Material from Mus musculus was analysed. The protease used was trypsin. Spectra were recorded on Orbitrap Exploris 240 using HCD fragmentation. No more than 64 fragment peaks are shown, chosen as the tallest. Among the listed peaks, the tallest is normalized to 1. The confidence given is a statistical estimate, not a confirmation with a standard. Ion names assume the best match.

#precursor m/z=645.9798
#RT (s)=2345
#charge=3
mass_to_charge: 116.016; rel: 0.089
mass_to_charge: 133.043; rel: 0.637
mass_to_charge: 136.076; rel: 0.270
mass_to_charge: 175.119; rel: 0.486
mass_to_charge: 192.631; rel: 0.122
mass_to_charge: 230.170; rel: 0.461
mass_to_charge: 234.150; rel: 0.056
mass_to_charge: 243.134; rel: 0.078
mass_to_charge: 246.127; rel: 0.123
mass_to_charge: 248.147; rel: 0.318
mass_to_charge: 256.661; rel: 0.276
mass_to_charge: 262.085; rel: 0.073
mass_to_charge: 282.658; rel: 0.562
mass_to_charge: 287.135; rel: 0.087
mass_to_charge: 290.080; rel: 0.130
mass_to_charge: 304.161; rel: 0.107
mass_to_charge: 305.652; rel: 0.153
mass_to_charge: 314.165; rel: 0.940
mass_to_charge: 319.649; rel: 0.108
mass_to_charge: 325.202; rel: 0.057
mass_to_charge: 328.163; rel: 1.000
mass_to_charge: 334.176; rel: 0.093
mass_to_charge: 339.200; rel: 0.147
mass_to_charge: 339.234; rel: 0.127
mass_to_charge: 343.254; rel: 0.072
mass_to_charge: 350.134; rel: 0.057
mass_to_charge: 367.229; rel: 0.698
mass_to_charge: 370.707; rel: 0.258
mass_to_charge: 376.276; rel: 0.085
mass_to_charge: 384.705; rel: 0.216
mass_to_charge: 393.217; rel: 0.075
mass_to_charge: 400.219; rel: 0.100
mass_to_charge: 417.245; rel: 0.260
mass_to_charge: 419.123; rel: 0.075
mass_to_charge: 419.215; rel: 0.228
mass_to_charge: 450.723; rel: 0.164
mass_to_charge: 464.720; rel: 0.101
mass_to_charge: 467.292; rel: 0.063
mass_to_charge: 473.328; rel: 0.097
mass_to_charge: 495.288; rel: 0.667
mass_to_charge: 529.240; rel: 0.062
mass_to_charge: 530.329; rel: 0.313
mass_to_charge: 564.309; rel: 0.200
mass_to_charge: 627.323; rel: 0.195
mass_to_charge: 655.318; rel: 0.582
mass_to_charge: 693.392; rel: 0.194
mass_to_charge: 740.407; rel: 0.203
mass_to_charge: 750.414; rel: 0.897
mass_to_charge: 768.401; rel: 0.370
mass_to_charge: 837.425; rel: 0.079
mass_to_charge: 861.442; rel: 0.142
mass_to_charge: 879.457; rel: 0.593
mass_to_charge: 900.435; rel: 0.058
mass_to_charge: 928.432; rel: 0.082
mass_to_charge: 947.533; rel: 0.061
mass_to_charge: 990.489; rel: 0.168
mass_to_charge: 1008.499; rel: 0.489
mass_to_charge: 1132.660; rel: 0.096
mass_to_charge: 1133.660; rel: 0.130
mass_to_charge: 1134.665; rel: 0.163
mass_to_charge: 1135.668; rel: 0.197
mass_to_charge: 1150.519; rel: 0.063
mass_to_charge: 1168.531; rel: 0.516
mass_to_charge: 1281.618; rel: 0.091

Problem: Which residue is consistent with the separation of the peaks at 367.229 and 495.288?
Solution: The gap is 128.059, which matches glutamine (Q), residue mass 128.059.

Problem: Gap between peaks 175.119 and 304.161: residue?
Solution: The interval measures 129.042 and matches glutamate (E), residue mass 129.043.

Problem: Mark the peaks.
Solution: [(328.163, "b3++"), (750.414, "y6"), (367.229, "b1"), (495.288, "b2"), (133.043, "C(cam) immonium"), (879.457, "y7"), (655.318, "b3"), (1168.531, "y9"), (1008.499, "y8"), (175.119, "y1"), (230.170, "cleaved tag"), (768.401, "b4"), (248.147, "b2++"), (530.329, "y4"), (256.661, "y4-H2O++"), (136.076, "Y immonium"), (417.245, "y3"), (384.705, "b4++"), (740.407, "a4"), (627.323, "a3"), (693.392, "y5"), (990.489, "y8-H2O"), (861.442, "y7-H2O"), (290.080, "internal C(+57.02)E"), (339.234, "a1"), (319.649, "b3-NH3++"), (304.161, "y2"), (464.720, "b5++"), (400.219, "y3-NH3"), (334.176, "internal GYI"), (1281.618, "y10"), (287.135, "y2-NH3"), (928.432, "b5"), (243.134, "internal LE"), (419.123, "internal C(+57.02)EE"), (262.085, "internal C(+57.02)E-CO"), (467.292, "a2"), (1150.519, "y9-H2O"), (529.240, "b6++"), (900.435, "a5"), (350.134, "internal EGY")]

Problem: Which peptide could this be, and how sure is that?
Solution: (+229.16)-HQC(+57.02)LC(+57.02)EEGYILER (very strong)

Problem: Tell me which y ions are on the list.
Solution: y1, y2, y3, y4, y5, y6, y7, y8, y9 and y10.

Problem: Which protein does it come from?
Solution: Low-density lipoprotein receptor-related protein 2 (Lrp2, A2ARV4), residues 368 to 380.